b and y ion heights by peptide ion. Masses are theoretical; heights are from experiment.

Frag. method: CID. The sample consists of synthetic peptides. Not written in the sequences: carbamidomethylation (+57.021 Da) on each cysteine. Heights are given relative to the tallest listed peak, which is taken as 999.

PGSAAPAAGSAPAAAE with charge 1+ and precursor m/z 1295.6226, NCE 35
384.188; 30 <b(5)>
458.225; 180 <y(5)>
481.241; 50 <b(6)>
529.262; 20 <y(6)>
552.278; 110 <b(7)>
616.294; 20 <y(7)>
623.315; 150 <b(8)>
673.315; 20 <y(8)>
680.336; 100 <b(9)>
744.352; 90 <y(9)>
767.368; 110 <b(10)>
838.405; 669 <b(11)>
912.442; 999 <y(11)>
935.458; 60 <b(12)>
983.479; 170 <y(12)>
1006.495; 210 <b(13)>
1077.532; 539 <b(14)>
1148.569; 739 <b(15)>

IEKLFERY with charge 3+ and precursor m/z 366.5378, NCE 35
243.134; 30 <b(2)>
307.650; 20 <y(4) 2+>
316.194; 10 <b(5) 2+>
338.182; 20 <y(2)>
428.240; 180 <y(6) 2+>
467.225; 60 <y(3)>
484.313; 170 <b(4)>
492.761; 999 <y(7) 2+>
614.293; 30 <y(4)>
727.377; 40 <y(5)>

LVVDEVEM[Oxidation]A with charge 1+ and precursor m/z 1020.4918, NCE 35
366.133; 60 <y(3)>
427.255; 30 <b(4)>
465.201; 80 <y(4)>
556.298; 300 <b(5)>
594.244; 60 <y(5)>
655.366; 420 <b(6)>
709.271; 150 <y(6)>
784.409; 549 <b(7)>
808.339; 240 <y(7)>
931.444; 999 <b(8)>

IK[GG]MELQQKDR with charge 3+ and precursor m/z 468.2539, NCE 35
175.119; 80 <y(1)>
290.146; 40 <y(2)>
337.683; 10 <y(5) 2+>
356.229; 80 <b(2)>
365.202; 20 <b(5) 2+>
394.225; 350 <y(6) 2+>
418.241; 90 <y(3)>
429.231; 40 <b(6) 2+>
458.746; 110 <y(7) 2+>
487.270; 20 <b(3)>
524.266; 999 <y(8) 2+>
546.299; 140 <y(4)>
557.308; 20 <b(8) 2+>
614.821; 130 <b(9) 2+>
616.312; 130 <b(4)>
645.335; 460 <y(9) 2+>
674.358; 40 <y(5)>
729.396; 60 <b(5)>
787.442; 10 <y(6)>
857.455; 10 <b(6)>

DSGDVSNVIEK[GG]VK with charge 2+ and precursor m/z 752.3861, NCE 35
246.181; 40 <y(2)>
260.088; 50 <b(3)>
375.115; 190 <b(4)>
474.183; 220 <b(5)>
488.319; 250 <y(3)>
515.798; 40 <y(8) 2+>
561.215; 80 <b(6)>
565.332; 100 <y(9) 2+>
617.362; 420 <y(4)>
622.846; 70 <y(10) 2+>
629.799; 40 <b(11) 2+>
651.357; 200 <y(11) 2+>
675.258; 80 <b(7)>
679.333; 20 <b(12) 2+>
694.873; 619 <y(12) 2+>
730.446; 769 <y(5)>
774.326; 260 <b(8)>
829.514; 220 <y(6)>
887.411; 150 <b(9)>
943.557; 280 <y(7)>
1016.453; 90 <b(10)>
1030.589; 999 <y(8)>
1129.658; 180 <y(9)>
1244.684; 20 <y(10)>
1258.591; 50 <b(11)>
1357.659; 250 <b(12)>

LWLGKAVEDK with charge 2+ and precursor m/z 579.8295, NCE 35
262.140; 669 <y(2)>
281.148; 80 <y(5) 2+>
299.689; 20 <b(5) 2+>
300.171; 170 <b(2)>
335.208; 20 <b(6) 2+>
345.195; 20 <y(6) 2+>
373.706; 579 <y(7) 2+>
384.742; 50 <b(7) 2+>
391.182; 160 <y(3)>
413.255; 110 <b(3)>
430.248; 90 <y(8) 2+>
449.263; 280 <b(8) 2+>
470.276; 70 <b(4)>
490.251; 250 <y(4)>
506.777; 90 <b(9) 2+>
523.287; 250 <y(9) 2+>
561.288; 849 <y(5)>
598.371; 90 <b(5)>
669.408; 190 <b(6)>
689.383; 30 <y(6)>
746.404; 40 <y(7)>
768.477; 320 <b(7)>
859.488; 10 <y(8)>
897.519; 999 <b(8)>
1012.546; 549 <b(9)>

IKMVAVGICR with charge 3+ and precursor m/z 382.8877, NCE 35
175.119; 20 <y(1)>
224.620; 60 <y(3) 2+>
242.186; 30 <b(2)>
253.131; 440 <y(4) 2+>
272.170; 50 <b(5) 2+>
302.665; 370 <y(5) 2+>
321.704; 539 <b(6) 2+>
335.150; 330 <y(2)>
338.184; 80 <y(6) 2+>
350.215; 120 <b(7) 2+>
373.227; 40 <b(3)>
406.757; 80 <b(8) 2+>
448.234; 190 <y(3)>
453.238; 50 <y(8) 2+>
472.295; 40 <b(4)>
486.772; 20 <b(9) 2+>
505.255; 999 <y(4)>
517.286; 60 <y(9) 2+>
543.332; 350 <b(5)>
604.324; 70 <y(5)>
642.401; 240 <b(6)>
699.422; 60 <b(7)>

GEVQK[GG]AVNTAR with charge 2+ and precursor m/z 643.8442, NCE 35
187.071; 20 <b(2)>
246.156; 60 <y(2)>
286.140; 70 <b(3)>
328.672; 10 <b(5) 2+>
347.204; 210 <y(3)>
413.725; 80 <b(7) 2+>
414.198; 80 <b(4)>
437.249; 40 <y(7) 2+>
461.247; 839 <y(4)>
470.746; 100 <b(8) 2+>
501.278; 240 <y(8) 2+>
550.812; 999 <y(9) 2+>
560.315; 440 <y(5)>
615.333; 90 <y(10) 2+>
631.352; 779 <y(6)>
656.336; 180 <b(5)>
727.373; 210 <b(6)>
826.442; 460 <b(7)>
873.490; 450 <y(7)>
940.485; 140 <b(8)>
1001.549; 100 <y(8)>
1041.532; 70 <b(9)>
1100.617; 20 <y(9)>
1112.569; 100 <b(10)>

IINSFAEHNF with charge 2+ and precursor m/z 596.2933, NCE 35
227.175; 240 <b(2)>
280.129; 30 <y(2)>
341.218; 120 <b(3)>
417.188; 130 <y(3)>
428.250; 70 <b(4)>
483.209; 110 <y(8) 2+>
513.754; 120 <b(9) 2+>
539.751; 60 <y(9) 2+>
546.231; 150 <y(4)>
575.319; 130 <b(5)>
617.268; 480 <y(5)>
646.356; 60 <b(6)>
764.336; 240 <y(6)>
775.398; 50 <b(7)>
851.368; 260 <y(7)>
912.457; 60 <b(8)>
965.411; 999 <y(8)>
1026.500; 60 <b(9)>
1078.495; 30 <y(9)>

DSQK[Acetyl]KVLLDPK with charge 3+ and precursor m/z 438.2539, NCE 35
147.113; 20 <y(1)>
203.066; 30 <b(2)>
244.166; 919 <y(2)>
293.184; 90 <y(5) 2+>
315.166; 60 <b(5) 2+>
331.125; 10 <b(3)>
342.718; 40 <y(6) 2+>
359.193; 90 <y(3)>
364.701; 709 <b(6) 2+>
421.243; 999 <b(7) 2+>
472.277; 639 <y(4)>
477.785; 280 <b(8) 2+>
491.818; 60 <y(8) 2+>
535.298; 929 <b(9) 2+>
555.848; 160 <y(9) 2+>
585.361; 699 <y(5)>
599.364; 20 <y(10) 2+>
629.325; 90 <b(5)>
684.429; 50 <y(6)>
728.394; 250 <b(6)>
841.478; 60 <b(7)>

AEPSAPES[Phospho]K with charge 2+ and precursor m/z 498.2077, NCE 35
201.087; 130 <b(2)>
349.641; 150 <y(6) 2+>
398.168; 999 <y(7) 2+>
456.209; 50 <b(5)>
462.689; 10 <y(8) 2+>
540.207; 50 <y(4)>
611.244; 20 <y(5)>
795.328; 410 <y(7)>

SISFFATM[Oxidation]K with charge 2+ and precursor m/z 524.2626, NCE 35
201.123; 190 <b(2)>
288.155; 60 <b(3)>
294.148; 20 <y(2)>
395.196; 70 <y(3)>
424.205; 120 <y(7) 2+>
435.224; 20 <b(4)>
466.233; 90 <y(4)>
582.292; 30 <b(5)>
613.301; 150 <y(5)>
653.329; 20 <b(6)>
760.370; 120 <y(6)>
847.402; 999 <y(7)>
901.412; 20 <b(8)>

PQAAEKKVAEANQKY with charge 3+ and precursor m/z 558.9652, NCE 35
182.081; 40 <y(1)>
226.119; 170 <b(2)>
297.156; 80 <b(3)>
310.176; 50 <y(2)>
368.193; 60 <b(4)>
377.216; 130 <b(7) 2+>
412.201; 30 <y(7) 2+>
426.751; 160 <b(8) 2+>
438.235; 20 <y(3)>
461.735; 20 <y(8) 2+>
462.269; 130 <b(9) 2+>
497.235; 100 <b(5)>
525.783; 140 <y(9) 2+>
526.790; 250 <b(10) 2+>
552.278; 40 <y(4)>
562.309; 10 <b(11) 2+>
589.830; 250 <y(10) 2+>
619.330; 130 <b(12) 2+>
623.315; 80 <y(5)>
625.330; 70 <b(6)>
654.351; 50 <y(11) 2+>
683.360; 509 <b(13) 2+>
689.870; 210 <y(12) 2+>
725.388; 999 <y(13) 2+>
747.407; 390 <b(14) 2+>
752.357; 100 <y(6)>
753.425; 80 <b(7)>
789.418; 170 <y(14) 2+>
823.394; 180 <y(7)>
852.494; 20 <b(8)>
922.463; 120 <y(8)>
923.531; 60 <b(9)>
1050.558; 10 <y(9)>
1052.573; 10 <b(10)>
1123.611; 10 <b(11)>